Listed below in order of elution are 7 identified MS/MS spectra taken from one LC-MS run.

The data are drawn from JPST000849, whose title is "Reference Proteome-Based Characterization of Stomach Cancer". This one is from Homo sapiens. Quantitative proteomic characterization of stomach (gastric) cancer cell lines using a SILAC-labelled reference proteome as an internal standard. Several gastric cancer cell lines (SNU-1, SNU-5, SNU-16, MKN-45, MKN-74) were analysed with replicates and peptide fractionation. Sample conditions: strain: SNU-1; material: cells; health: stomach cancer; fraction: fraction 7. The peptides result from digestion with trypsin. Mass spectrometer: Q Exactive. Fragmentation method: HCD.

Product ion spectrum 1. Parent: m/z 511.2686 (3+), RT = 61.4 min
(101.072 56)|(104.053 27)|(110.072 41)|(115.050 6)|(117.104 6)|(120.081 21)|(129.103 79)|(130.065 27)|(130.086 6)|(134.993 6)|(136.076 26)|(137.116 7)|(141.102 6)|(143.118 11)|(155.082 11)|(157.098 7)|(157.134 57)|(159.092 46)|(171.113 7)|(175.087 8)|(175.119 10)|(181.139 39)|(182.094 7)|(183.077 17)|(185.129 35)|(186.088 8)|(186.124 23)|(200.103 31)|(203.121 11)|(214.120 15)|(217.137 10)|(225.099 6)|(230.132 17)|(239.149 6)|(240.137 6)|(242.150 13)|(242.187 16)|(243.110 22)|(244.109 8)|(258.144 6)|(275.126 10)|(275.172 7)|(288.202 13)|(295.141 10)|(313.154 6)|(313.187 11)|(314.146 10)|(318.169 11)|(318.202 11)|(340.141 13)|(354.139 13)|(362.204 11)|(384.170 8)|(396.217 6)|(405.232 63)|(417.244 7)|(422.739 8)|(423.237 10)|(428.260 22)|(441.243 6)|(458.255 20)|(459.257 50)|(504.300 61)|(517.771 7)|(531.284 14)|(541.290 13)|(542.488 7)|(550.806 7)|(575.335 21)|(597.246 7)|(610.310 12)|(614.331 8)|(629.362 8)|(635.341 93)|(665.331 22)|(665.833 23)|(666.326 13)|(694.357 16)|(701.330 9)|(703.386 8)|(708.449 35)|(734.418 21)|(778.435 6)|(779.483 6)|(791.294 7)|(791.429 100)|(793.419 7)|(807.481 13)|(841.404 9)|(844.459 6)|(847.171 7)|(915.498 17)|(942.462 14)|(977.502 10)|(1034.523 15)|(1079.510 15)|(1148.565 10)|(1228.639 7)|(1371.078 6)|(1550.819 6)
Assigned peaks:
mz,ion
791.429,y7
635.341,y5
129.103,GV-CO internal
405.232,y3
504.300,y4
157.134,a2
101.072,Imm-Q
159.092,Imm-W
110.072,Imm-H
181.139,y1
185.129,b2
200.103,AQ internal
104.053,Imm-M
665.833,y12-NH3++
243.110,ANG internal
665.331,y12-H2O++
734.418,y6
1034.523,y9
610.310,y11++
313.187,b3
203.121,y3++
318.202,y2
318.169,y5++
314.146,QAN internal
1148.565,y10
977.502,y8
186.088,AN internal
244.109,GW internal
517.771,y9++
157.098,GV internal
225.099,SH internal
396.217,y7++
Top candidate: LAQANGWGVMVSHR(+6.02) (confident, 99%)
Matched intensity: 55%; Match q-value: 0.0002; From protein: Alpha-enolase (ENO1, P06733)

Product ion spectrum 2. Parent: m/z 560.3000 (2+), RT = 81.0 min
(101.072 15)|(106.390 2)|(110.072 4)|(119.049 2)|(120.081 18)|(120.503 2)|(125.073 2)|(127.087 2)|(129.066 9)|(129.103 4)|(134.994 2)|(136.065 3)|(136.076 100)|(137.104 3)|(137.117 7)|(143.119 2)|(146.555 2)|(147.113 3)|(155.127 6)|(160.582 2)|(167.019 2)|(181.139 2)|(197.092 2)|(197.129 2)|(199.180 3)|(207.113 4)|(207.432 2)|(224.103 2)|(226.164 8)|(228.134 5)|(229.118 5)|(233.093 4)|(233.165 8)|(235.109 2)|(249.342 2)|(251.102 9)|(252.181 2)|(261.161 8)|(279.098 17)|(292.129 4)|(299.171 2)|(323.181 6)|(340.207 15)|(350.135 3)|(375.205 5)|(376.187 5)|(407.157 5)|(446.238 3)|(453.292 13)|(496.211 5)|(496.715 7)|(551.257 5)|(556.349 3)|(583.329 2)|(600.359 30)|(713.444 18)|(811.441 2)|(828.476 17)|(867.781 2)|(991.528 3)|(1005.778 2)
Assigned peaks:
mz,ion
136.076,Imm-Y
600.359,y5
120.081,Imm-F
713.444,y6
828.476,y7
279.098,YD internal
101.072,a2
340.207,y3
453.292,y4
129.066,b2
251.102,YD-CO internal
261.161,IF internal
226.164,y2
233.165,IF-CO internal
137.117,y1-H2O
155.127,y1
323.181,y3-NH3
375.205,FLN internal
407.157,b4
376.187,DIF internal
229.118,DI internal
228.134,LN internal
292.129,b3
207.113,AY-CO internal
350.135,AYD internal
446.238,FLNA internal
991.528,y8
811.441,y7-NH3
235.109,AY internal
583.329,y5-NH3
299.171,LNA internal
Top candidate: GAYDIFLNAK(+8.01) (confident, 99%)
Matched intensity: 81%; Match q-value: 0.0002; From protein: Leucine-rich PPR motif-containing protein, mitochondrial (LRPPRC, P42704)

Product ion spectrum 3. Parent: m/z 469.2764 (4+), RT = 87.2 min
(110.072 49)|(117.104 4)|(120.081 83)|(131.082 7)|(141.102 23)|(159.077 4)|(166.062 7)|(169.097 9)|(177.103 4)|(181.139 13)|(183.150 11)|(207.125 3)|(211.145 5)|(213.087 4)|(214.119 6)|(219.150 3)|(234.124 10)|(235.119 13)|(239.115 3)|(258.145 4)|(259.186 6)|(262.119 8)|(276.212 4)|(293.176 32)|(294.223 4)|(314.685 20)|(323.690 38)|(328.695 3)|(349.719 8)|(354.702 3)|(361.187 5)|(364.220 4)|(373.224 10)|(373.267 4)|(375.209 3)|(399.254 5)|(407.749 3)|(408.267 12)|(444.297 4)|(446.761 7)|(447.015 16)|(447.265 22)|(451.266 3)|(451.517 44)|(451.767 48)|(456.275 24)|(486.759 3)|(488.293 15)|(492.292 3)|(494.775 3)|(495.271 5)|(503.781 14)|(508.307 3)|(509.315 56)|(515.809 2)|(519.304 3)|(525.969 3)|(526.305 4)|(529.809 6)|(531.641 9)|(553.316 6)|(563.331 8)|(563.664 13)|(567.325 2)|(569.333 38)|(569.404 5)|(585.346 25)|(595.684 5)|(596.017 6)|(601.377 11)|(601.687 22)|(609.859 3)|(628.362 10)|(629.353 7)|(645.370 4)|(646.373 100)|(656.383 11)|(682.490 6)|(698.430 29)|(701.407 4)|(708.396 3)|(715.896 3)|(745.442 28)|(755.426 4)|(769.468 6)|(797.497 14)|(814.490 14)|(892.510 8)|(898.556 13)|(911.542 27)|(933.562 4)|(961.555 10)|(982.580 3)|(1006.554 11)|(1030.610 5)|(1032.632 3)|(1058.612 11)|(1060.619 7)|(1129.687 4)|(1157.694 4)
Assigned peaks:
mz,ion
646.373,y5
120.081,Imm-F
509.315,y4
110.072,Imm-H
451.767,y15++++ iso1
451.517,y15++++
569.333,y14+++
323.690,y5++
698.430,PIR(+6.02)PDI internal
745.442,y6
585.346,PIR(+6.02)PD internal
141.102,a2
601.687,y15+++
314.685,y5-H2O++
488.293,IR(+6.02)PD internal
503.781,y8++
181.139,y1
408.267,y3
183.150,PI-CO internal
1006.554,y8
656.383,b6
234.124,NF-CO internal
373.224,y6++
628.362,y5-H2O
169.097,b2
531.641,y13+++
262.119,NF internal
892.510,y7
629.353,y5-NH3
446.761,y7++
553.316,y9++
214.119,VN internal
769.468,b7
495.271,y8-NH3++
211.145,PI internal
361.187,VNF internal
364.220,y6-H2O++
276.212,y2-H2O
373.267,PIR(+6.02) internal
213.087,PD internal
294.223,y2
494.775,y8-H2O++
609.859,y10++
982.580,b9
715.896,y12++
239.115,HT internal
328.695,b6++
375.209,R(+6.02)PD internal
492.292,y4-NH3
Top candidate: APIR(+6.02)PDIVNFVHTNLR(+6.02) (confident, 99%)
Matched intensity: 69%; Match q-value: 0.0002; From protein: Large ribosomal subunit protein uL4 (RPL4, P36578)

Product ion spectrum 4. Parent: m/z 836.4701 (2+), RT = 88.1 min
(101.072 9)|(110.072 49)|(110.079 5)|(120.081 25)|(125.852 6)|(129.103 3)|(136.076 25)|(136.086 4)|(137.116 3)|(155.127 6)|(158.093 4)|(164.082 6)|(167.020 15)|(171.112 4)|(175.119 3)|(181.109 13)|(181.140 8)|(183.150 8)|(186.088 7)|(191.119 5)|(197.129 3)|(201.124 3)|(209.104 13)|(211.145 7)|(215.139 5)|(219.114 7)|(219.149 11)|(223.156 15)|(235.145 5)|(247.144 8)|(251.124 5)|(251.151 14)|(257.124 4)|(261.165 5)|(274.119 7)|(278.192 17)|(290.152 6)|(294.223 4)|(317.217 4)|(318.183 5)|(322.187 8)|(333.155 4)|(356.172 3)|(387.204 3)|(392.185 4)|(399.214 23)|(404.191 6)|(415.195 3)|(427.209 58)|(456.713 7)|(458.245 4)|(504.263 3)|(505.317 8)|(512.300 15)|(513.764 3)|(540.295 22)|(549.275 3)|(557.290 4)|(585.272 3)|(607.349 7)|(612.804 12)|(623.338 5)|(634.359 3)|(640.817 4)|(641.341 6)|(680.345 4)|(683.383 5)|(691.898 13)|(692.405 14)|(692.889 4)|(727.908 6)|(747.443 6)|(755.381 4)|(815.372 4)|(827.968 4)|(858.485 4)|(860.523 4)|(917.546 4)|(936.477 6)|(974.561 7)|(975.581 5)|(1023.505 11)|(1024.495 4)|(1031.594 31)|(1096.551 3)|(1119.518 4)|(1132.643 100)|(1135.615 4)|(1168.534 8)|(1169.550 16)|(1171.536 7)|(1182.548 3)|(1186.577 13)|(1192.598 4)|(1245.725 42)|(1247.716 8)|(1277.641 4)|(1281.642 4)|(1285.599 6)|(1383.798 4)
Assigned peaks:
mz,ion
1132.643,y11
427.209,b4
110.072,Imm-H
1245.725,y12
1031.594,y10
120.081,Imm-F
399.214,a4
540.295,b5
278.192,y2
512.300,a5
223.156,HI-CO internal
251.151,HI internal
692.405,y13++ iso1
691.898,y13++
209.104,AH internal
181.109,AH-CO internal
181.140,y1
183.150,IP-CO internal
505.317,y4
322.187,AHI internal
219.114,b2
211.145,IP internal
974.561,y9
747.443,y6
290.152,b3
641.341,b6
215.139,IT internal
191.119,a2
261.165,y2-NH3
623.338,b6-H2O
683.383,y13-NH3++
827.968,precursor-NH3++
917.546,y8
1281.642,b13
755.381,b8
680.345,b7-H2O
860.523,y7
171.112,GL internal
197.129,IT-H2O internal
356.172,FAH internal
634.359,y5
Top candidate: AFAHITGGGLLENIPR(+6.02) (confident, 99%)
Matched intensity: 63%; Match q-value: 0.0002; From protein: Trifunctional purine biosynthetic protein adenosine-3 (GART, P22102)

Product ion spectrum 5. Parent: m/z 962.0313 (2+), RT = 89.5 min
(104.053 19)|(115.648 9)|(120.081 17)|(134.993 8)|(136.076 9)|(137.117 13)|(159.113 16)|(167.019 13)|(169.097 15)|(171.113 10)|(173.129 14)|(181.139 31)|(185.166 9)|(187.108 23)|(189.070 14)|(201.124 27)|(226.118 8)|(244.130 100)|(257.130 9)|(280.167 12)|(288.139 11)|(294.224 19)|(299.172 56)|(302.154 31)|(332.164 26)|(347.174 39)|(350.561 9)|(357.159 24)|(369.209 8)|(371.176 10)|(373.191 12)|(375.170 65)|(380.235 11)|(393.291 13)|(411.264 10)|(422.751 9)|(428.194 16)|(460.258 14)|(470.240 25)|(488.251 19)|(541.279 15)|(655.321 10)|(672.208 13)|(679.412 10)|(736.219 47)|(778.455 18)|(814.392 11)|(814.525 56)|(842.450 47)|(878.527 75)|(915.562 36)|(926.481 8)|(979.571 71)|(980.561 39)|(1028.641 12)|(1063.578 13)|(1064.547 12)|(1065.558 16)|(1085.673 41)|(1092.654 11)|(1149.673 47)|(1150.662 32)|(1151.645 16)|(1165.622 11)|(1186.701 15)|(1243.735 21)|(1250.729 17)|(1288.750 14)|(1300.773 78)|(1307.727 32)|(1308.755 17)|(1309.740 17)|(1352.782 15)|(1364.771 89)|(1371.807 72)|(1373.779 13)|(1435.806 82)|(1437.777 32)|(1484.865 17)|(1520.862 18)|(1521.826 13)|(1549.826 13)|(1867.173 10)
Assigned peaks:
mz,ion
244.130,b3
1364.771,y13
1435.806,y14
1300.773,y13-CH4SO
878.527,y7
1371.807,y14-CH4SO
979.571,y8
375.170,b4
299.172,IAGG internal
814.525,y7-CH4SO
1149.673,y10
1085.673,y10-CH4SO
347.174,a4
302.154,GMI internal
181.139,y1
470.240,b5-H2O
357.159,b4-H2O
187.108,b2
104.053,Imm-M
294.224,y2
488.251,b5
1250.729,y11
159.113,a2
169.097,b2-H2O
541.279,b6-H2O
460.258,a5
189.070,GM internal
393.291,y3
373.191,GMIA internal
1092.654,y9
288.139,VGM internal
655.321,b8-H2O
171.113,GI internal
926.481,b11-H2O
226.118,b3-H2O
Top candidate: SVGMIAGGTGITPM(+15.99)LQVIR(+6.02) (confident, 99%)
Matched intensity: 60%; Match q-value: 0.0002; From protein: NADH-cytochrome b5 reductase 3 (CYB5R3, P00387)

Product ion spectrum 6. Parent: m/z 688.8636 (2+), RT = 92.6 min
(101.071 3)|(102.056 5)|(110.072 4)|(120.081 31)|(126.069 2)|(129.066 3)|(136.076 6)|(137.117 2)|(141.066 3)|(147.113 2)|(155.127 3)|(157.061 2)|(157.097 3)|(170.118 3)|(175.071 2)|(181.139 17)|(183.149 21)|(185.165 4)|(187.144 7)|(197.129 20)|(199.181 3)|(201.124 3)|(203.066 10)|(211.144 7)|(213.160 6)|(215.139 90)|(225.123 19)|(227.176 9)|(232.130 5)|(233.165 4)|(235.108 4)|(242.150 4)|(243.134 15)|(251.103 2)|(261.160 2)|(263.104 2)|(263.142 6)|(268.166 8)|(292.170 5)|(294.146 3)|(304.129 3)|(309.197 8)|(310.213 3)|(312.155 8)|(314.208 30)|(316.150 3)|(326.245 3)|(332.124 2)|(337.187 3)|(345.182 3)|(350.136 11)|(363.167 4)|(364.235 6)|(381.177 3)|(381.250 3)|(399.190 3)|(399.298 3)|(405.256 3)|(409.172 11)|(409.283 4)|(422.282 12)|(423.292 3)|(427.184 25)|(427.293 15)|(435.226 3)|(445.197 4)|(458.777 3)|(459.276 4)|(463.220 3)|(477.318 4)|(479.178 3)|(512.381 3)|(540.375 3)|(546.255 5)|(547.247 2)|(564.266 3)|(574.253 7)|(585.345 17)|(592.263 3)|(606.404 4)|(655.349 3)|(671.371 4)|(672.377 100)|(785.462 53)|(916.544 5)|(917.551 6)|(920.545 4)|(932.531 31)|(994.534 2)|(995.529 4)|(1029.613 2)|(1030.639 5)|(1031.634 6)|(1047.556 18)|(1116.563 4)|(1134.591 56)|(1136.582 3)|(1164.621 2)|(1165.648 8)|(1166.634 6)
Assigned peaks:
mz,ion
672.377,y5
215.139,a2
1134.591,y9
785.462,y6
932.531,y7
120.081,Imm-F
427.184,b4-H2O
225.123,b2-H2O
1047.556,y8
585.345,y4
181.139,y1
243.134,b2
422.282,y3
350.136,SDF internal
203.066,SD internal
312.155,b3-H2O
309.197,y2
574.253,b5-H2O
136.076,Imm-Y
102.056,a1
292.170,y2-NH3
233.165,FI-CO internal
242.150,LQ internal
235.108,DF-CO internal
445.197,b4
655.349,y5-NH3
564.266,a5
316.150,LSD internal
405.256,y3-NH3
592.263,b5
201.124,LS internal
463.220,LSDF internal
101.071,Imm-Q
261.160,FI internal
263.104,DF internal
175.071,SD-CO internal
251.103,SY internal
332.124,SDF-H2O internal
Top candidate: ELSDFISYLQR(+6.02) (confident, 99%)
Matched intensity: 65%; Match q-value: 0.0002; From protein: Protein disulfide-isomerase A3 (PDIA3, P30101)

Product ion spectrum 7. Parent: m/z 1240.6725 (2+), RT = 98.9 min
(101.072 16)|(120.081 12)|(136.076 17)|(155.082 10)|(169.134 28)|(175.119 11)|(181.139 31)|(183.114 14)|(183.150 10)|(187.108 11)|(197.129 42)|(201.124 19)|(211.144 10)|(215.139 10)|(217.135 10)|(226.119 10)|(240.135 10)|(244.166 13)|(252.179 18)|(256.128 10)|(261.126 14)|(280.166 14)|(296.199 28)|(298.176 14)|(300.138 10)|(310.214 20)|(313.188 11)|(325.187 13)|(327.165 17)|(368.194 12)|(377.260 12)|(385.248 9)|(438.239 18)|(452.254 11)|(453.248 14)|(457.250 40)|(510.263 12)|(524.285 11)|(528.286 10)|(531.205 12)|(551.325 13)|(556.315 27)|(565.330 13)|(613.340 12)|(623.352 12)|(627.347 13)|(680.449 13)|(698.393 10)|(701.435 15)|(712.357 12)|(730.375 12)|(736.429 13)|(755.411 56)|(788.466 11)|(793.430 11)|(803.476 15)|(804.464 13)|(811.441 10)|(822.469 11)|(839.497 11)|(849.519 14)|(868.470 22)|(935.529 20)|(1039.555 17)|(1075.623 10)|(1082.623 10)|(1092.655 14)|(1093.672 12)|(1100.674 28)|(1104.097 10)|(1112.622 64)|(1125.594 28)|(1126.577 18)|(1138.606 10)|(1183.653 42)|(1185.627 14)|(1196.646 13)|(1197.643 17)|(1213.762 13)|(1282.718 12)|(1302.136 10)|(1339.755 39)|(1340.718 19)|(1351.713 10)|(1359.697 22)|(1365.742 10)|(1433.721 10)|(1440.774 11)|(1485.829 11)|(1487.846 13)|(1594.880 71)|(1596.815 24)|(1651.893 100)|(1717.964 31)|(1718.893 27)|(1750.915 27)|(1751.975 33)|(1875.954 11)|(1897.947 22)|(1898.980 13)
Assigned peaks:
mz,ion
1651.893,y16
1594.880,y15
1112.622,y9
755.411,y6
1183.653,y10
457.250,PVIM(+15.99) internal
1339.755,y12
181.139,y1
556.315,PVIM(+15.99)V internal
868.470,b9-H2O
310.214,PVI internal
438.239,y3
101.072,Imm-Q
280.166,TPV-H2O internal
298.176,TPV internal
565.330,b6-H2O
551.325,y4
1196.646,y23-NH3++
325.187,GVAP internal
730.375,b7
1282.718,y11
712.357,b7-H2O
120.081,Imm-F
613.340,PVIM(+15.99)VG internal
1440.774,y13
822.469,b9-CH4SO
452.254,b5-H2O
811.441,b8-H2O
256.128,b3-H2O
1104.097,y21++
155.082,b2-H2O
698.393,y5
Top candidate: ATTPVIM(+15.99)VGPGTGVAPFIGFIQER(+6.02) (confident, 99%)
Matched intensity: 42%; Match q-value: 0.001; From protein: NADPH--cytochrome P450 reductase (POR, P16435)